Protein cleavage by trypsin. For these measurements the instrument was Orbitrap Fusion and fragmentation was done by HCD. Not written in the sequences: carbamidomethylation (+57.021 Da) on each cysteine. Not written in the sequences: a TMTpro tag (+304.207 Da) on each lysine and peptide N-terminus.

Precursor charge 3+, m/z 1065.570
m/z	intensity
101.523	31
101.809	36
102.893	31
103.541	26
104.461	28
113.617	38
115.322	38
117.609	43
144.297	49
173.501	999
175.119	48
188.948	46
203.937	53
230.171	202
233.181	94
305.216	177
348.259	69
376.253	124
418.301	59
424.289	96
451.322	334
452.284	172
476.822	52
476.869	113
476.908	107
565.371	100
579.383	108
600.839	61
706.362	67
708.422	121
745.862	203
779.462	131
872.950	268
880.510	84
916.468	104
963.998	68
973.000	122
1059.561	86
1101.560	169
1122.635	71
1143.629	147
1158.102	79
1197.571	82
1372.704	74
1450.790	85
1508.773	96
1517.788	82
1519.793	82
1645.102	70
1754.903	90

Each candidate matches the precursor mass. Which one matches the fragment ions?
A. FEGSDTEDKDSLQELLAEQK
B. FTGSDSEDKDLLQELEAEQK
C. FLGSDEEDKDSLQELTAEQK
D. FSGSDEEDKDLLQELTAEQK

C, that is, FLGSDEEDKDSLQELTAEQK.

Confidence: 99%
Matched peaks:
305.216,cleaved tag
424.289,a1
451.322,y1
452.284,b1
565.371,b2
579.383,y2
708.422,y3
779.462,y4
872.950,b10 2+
880.510,y5
916.468,b11 2+
963.998,b12-H2O 2+
973.000,b12 2+
1059.561,precursor-H2O 3+
1101.560,b14 2+
1122.635,y7
1158.102,b15 2+
1197.571,b8
1372.704,b19 2+